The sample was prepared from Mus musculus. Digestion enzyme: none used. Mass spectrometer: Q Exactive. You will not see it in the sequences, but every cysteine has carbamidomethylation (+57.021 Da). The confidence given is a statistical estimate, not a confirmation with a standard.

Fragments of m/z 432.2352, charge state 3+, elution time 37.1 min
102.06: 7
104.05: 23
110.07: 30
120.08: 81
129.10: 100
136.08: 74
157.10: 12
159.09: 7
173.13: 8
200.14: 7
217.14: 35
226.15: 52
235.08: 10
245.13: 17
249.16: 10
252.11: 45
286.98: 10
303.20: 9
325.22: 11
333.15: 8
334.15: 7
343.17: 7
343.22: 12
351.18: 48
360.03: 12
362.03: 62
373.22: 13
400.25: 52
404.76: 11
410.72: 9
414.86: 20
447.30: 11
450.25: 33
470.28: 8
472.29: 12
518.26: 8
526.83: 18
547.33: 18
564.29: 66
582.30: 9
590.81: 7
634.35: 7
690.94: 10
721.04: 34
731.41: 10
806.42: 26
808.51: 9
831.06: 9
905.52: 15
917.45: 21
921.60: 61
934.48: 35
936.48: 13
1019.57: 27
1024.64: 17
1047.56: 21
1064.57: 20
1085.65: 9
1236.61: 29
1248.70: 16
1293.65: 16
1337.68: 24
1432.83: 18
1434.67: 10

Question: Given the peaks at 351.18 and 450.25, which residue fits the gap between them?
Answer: Taking the difference yields 99.07, in agreement with valine (V), residue mass 99.07.

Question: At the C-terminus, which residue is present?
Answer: Glycine, written G.

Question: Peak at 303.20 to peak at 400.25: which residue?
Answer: gap=97.05; residue=proline (P); residue mass=97.05

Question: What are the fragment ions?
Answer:
- y3, 303.20
- y4, 400.25
- y6, 634.35
- y7, 731.41
- b2, 252.11
- b3, 351.18
- b4, 450.25
- b5, 564.29
- y2-H2O, 157.10
- b2-NH3, 235.08
- b3-NH3, 334.15
- int(PKV), 325.22
- int(FPK), 373.22
- int(FPKV), 472.29
- imm H, 110.07
- imm F, 120.08

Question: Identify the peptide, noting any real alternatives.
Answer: {"NHVVNPSFPKVG": "almost certain, 99%"}